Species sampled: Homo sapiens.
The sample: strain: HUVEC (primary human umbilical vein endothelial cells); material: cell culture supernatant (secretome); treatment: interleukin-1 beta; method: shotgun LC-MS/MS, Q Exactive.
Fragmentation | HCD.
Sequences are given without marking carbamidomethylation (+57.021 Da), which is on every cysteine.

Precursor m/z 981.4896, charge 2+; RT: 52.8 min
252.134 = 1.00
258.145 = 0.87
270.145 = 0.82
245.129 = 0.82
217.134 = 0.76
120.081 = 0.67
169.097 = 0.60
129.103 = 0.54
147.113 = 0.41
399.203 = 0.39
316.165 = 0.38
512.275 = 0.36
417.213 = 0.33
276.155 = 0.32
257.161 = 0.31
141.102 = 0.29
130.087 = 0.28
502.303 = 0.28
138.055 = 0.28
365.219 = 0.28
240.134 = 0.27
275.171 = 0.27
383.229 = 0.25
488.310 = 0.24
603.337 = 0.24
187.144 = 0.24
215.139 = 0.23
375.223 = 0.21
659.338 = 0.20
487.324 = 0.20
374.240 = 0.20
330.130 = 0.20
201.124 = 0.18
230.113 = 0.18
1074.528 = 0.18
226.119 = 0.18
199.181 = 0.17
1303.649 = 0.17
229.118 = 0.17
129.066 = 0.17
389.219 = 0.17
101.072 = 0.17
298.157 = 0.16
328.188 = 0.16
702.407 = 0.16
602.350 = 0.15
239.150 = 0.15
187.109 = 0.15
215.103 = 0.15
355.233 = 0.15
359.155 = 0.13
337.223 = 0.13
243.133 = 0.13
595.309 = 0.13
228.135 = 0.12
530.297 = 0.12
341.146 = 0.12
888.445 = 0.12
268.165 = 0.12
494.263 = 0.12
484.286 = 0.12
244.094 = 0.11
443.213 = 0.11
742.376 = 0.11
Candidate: FPATLETQEQ[+0.9840]DVDLVQK (confidence 0.65); FPATLETQEQDVDLVQ[+0.9840]K (confidence 0.30)
Protein match: Interstitial collagenase (MMP1, P03956)
Fragment matches, assuming the first: 147.113 y1 +K, 275.171 y2 +Q, 374.240 y3 +V, 487.324 y4 +L, 602.350 y5 +D, 1074.528 y9, 245.129 b2 +FP, 316.165 b3 +A, 417.213 b4 +T, 530.297 b5 +L, 659.338 b6 +E, 888.445 b8 +TQ, 129.103 y1-18, 130.087 y1-17, 257.161 y2-18, 258.145 y2-17, 298.157 b3-18, 399.203 b4-18, 742.376 b7-18, 217.134 a2, 389.219 a4, 502.303 a5, 252.134 internal PAT-18, 270.145 internal PAT, 328.188 internal VDL, 330.130 internal DVD, 341.146 internal ETQ-18, 359.155 internal ETQ, 383.229 internal PATL, 443.213 internal DVDL, 512.275 internal PATLE, 101.072 immonium Q, 120.081 immonium F